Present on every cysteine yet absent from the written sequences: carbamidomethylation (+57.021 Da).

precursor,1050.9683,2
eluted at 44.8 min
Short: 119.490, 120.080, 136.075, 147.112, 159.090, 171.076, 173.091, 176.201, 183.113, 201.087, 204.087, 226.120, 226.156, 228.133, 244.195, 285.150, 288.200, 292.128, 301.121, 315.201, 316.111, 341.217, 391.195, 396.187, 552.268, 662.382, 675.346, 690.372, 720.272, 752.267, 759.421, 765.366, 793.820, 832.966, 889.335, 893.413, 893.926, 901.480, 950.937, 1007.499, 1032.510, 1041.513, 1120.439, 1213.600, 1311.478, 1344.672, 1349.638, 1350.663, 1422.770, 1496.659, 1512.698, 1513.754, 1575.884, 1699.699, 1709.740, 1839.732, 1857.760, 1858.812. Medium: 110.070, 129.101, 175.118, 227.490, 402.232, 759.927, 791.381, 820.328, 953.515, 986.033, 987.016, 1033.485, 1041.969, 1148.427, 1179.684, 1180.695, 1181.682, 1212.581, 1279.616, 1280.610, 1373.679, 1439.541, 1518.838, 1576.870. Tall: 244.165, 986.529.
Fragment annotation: 110.070 is immonium H, 120.080 is immonium F, 129.101 is y(1)-H2O, 136.075 is immonium Y, 147.112 is y(1), 173.091 is a(2), 201.087 is b(2), 226.156 is y(2)-H2O, 244.165 is y(2), 315.201 is y(3), 316.111 is b(3), 391.195 is int. VYQ, 402.232 is y(4), 662.382 is y(6), 675.346 is y(11)++, 720.272 is b(12)++, 752.267 is b(7), 793.820 is b(13)++, 889.335 is b(8), 893.413 is y(15)++, 950.937 is y(16)++, 953.515 is y(8), 1041.969 is p-H2O++, 1148.427 is b(10), 1311.478 is b(11), 1439.541 is b(12), 1699.699 is b(14), 1839.732 is b(16)-H2O, 1857.760 is b(16)
Proposed peptides:
1. AEDSGEYHCVYQFLSAPK (99%)
Modified residues: only the fixed ones | Chemical formula: C93H133N23O31S | Calculated mass: 2099.9259 Da | Intensity explained: 35% | Protein: Neuroplastin (NPTN, A0A3Q1LL79) | Protein positions: 210-227 | Protein's organism: Bos taurus | Neutral mass: 2099.922 Da

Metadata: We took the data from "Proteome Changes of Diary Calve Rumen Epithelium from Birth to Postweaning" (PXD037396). Sample: Bos taurus. Sample details: strain: Holstein; material: rumen epithelium. Protein cleavage by trypsin. Spectra were recorded on Q Exactive HF using HCD fragmentation.